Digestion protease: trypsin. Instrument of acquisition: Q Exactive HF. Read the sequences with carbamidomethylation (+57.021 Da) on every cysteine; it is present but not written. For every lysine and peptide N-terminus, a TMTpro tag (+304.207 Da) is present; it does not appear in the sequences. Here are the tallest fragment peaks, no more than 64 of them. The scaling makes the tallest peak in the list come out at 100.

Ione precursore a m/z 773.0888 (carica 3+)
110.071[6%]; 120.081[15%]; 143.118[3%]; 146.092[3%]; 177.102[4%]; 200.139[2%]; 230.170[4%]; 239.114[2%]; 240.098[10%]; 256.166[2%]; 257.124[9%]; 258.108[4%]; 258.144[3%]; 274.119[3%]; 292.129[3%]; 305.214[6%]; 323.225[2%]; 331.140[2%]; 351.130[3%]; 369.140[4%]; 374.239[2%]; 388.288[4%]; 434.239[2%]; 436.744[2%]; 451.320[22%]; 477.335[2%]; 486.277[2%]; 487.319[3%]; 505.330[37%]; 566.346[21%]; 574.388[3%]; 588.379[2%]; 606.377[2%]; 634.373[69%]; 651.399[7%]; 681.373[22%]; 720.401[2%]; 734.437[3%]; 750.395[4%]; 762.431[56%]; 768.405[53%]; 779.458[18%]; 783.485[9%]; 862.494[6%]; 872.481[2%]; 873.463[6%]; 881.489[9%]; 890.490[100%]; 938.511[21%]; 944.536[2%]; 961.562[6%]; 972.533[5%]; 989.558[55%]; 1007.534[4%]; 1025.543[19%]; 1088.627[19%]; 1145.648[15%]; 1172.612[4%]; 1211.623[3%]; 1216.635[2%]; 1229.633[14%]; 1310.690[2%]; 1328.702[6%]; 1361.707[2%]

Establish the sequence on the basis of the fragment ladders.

Charge 3+ and m/z 773.0888 put the neutral mass of the precursor at 2316.245 Da.

y ions: C-terminus first, starting mass water plus a proton (19.018):
y1 451.320: +432.302 = K(+304.21)
y2 566.346: +115.026 = D
y3 681.373: +115.027 = D
y4 768.405: +87.032 = S
y5 881.489: +113.084 = L/I
y6 938.511: +57.022 = G
y7 1025.543: +87.032 = S
y8 1172.612: +147.069 = F
y9 1229.633: +57.021 = G
y10 1328.702: +99.069 = V
What remains between the final y ion and the whole peptide (MH+)? 988.55 = a gap, not read here

b ladder (N-terminus first), start = proton (1.007):
b2 505.330: +504.323 = a gap that fits L/I + S, or T + V, after taking off the terminal +304.21 (order open)
b3 634.373: +129.043 = E
b4 762.431: +128.058 = Q
b5 890.490: +128.059 = Q
b6 989.558: +99.068 = V
b7 1088.627: +99.069 = V
b8 1145.648: +57.021 = G

Together the steps give {504.323}EQQVVGFSGLSDDK, with each open stretch written as its mass. L is written for L/I.

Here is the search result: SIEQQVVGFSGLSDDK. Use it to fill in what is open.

504.323 Da is [TMTpro]-SI, whose residues add up to 504.323.
Its calculated mass is 2316.246 Da, and the precursor gives 2316.245.

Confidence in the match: near certain
Fragment matches: 120.08 = immonium F; 240.10 = internal EQ-18; 256.17 = internal VVG; 257.12 = internal QQ; 258.11 = internal EQ; 258.14 = internal SGL; 274.12 = internal GFS-18; 292.13 = internal GFS; 305.21 = intact tag; 451.32 = y1; 477.34 = a2; 487.32 = b2-18; 505.33 = b2; 566.35 = y2; 606.38 = a3; 634.37 = b3; 681.37 = y3; 734.44 = a4; 750.40 = y4-18; 762.43 = b4; 768.41 = y4; 862.49 = a5; 872.48 = b5-18; 873.46 = b5-17; 881.49 = y5; 890.49 = b5; 938.51 = y6; 961.56 = a6; 972.53 = b6-17; 989.56 = b6; 1007.53 = y7-18; 1025.54 = y7; 1088.63 = b7; 1145.65 = b8; 1172.61 = y8; 1211.62 = y9-18; 1229.63 = y9; 1310.69 = y10-18; 1328.70 = y10